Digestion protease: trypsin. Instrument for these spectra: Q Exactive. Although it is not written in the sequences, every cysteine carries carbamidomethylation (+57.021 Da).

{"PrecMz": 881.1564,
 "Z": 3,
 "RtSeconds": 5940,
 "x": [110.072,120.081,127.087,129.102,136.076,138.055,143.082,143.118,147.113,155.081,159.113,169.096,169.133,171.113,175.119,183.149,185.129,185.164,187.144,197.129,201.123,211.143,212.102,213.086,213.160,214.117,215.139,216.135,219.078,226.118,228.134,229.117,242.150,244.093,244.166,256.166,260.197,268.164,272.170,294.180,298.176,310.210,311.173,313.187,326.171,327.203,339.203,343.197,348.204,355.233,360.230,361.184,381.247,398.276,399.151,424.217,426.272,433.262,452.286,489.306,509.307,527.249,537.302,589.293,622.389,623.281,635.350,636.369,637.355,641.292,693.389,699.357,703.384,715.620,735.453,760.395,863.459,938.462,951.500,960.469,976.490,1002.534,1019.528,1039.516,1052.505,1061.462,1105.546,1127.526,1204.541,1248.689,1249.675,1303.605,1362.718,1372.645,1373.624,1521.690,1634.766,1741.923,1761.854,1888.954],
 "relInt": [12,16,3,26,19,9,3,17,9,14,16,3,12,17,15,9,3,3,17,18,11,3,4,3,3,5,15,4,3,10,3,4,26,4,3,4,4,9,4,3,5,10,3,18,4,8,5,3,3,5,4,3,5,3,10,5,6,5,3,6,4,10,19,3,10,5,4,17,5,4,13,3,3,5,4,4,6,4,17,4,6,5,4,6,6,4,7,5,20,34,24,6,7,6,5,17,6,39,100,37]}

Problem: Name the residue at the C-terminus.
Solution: Lysine, symbol K.

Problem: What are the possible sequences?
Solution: AVAALLTIPDADKNPSLSEFVTQIK (very strong, 98%)

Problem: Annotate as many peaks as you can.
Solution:
  147.11 y(1)
  260.20 y(2)
  489.31 y(4)
  735.45 y(6)
  951.50 y(8)
  1248.69 y(11)
  1362.72 y(12)
  1888.95 y(17)
  171.11 b(2)
  242.15 b(3)
  313.19 b(4)
  426.27 b(5)
  129.10 y(1)-18
  622.39 b(7)-18
  143.12 a(2)
  398.28 a(5)
  256.17 internal-AAL
  298.18 internal-PSL
  326.17 internal-IPD
  343.20 internal-TQI
  355.23 internal-VAAL
  399.15 internal-PDAD
  527.25 internal-PDADK
  641.29 internal-PDADKN
  120.08 imm(F)

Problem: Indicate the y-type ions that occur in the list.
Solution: y1, y2, y4, y6, y8, y11, y12 and y17.

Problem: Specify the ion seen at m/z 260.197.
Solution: m/z 260.197 is assigned as y(2), that is, the last 2 residues (IK), charge 1+.